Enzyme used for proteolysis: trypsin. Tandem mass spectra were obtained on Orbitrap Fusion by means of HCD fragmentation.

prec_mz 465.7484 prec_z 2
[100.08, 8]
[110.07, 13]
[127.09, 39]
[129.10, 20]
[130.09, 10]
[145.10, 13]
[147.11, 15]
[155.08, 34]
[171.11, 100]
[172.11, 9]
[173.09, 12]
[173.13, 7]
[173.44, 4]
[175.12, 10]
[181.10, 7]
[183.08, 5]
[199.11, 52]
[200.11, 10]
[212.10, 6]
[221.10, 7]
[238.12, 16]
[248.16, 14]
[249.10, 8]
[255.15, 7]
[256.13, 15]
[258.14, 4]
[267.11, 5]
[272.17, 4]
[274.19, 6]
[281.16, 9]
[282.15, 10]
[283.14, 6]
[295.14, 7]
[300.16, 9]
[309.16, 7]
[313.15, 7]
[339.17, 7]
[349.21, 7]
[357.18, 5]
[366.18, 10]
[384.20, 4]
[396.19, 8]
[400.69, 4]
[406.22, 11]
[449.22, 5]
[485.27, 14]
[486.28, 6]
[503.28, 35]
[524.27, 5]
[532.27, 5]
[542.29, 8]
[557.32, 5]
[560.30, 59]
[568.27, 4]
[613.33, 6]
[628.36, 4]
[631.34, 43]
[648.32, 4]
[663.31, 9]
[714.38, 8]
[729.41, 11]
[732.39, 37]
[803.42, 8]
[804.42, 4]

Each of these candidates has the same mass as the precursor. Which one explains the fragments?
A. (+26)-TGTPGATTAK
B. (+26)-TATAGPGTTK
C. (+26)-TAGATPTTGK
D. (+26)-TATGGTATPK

Option B. Matching b and y ions: 2 for A, 10 for B, 7 for C and 7 for D.

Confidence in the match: 85%
Peak labels: a_1 100.08, GP-CO internal 127.09, y_1-H2O 129.10, y_1-NH3 130.09, AT-CO internal 145.10, y_1 147.11, GP internal 155.08, a_2 171.11, AT internal 173.09, b_2-H2O 181.10, b_2 199.11, GPG internal 212.10, PGT-H2O internal 238.12, y_2 248.16, PGT internal 256.13, b_3-H2O 282.15, AGPG internal 283.14, b_3 300.16, y_3 349.21, y_5-H2O 485.27, y_5 503.28, y_6-H2O 542.29, y_6 560.30, y_7-H2O 613.33, y_7 631.34, y_8-H2O 714.38, y_8 732.39, y_9 803.42